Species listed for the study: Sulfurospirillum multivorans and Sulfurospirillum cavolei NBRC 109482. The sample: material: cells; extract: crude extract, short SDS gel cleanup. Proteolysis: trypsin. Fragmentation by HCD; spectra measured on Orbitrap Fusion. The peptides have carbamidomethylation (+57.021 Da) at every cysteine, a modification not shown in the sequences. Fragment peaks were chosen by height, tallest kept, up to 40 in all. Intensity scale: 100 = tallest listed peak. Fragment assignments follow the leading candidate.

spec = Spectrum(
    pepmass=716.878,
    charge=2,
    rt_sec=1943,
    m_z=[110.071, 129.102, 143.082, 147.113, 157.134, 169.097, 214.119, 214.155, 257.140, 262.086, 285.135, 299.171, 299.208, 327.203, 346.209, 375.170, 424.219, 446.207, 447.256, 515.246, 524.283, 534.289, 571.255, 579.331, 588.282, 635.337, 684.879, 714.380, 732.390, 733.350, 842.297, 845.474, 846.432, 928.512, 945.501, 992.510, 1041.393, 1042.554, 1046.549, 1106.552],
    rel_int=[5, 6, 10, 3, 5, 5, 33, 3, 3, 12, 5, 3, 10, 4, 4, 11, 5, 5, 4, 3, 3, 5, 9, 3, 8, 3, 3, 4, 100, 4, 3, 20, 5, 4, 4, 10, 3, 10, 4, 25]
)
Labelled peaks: 147.11: y1 +K; 346.21: y4 +GAA; 447.26: y5 +T; 534.29: y6 +S; 635.34: y7 +T; 732.39: y8 +P; 845.47: y9 +I; 992.51: y10 +M[+15.9949]; 1106.55: y11 +N; 143.08: b2 +AA; 214.12: b3 +A; 327.20: b4 +I; 588.28: b6 +NM[+15.9949]; 129.10: y1-H2O; 714.38: y8-H2O; 928.51: y10-CH4SO; 1042.55: y11-CH4SO; 424.22: b5-NH3; 524.28: b6-CH4SO; 571.26: b6-NH3; 299.21: a4; 684.88: prec-CH4SO 2+; 262.09: internal NM[+15.9949]; 299.17: internal AIN; 375.17: internal INM[+15.9949]; 446.21: internal AINM[+15.9949]; 515.25: internal PTSTGA
Call: AAAINM[+15.9949]IPTSTGAAK
Assignment confidence: near certain
Mods: oxidation on M6
Intensity explained: 86%
Bonds covered: 11 of 14
Precursor neutral mass: 1431.741 Da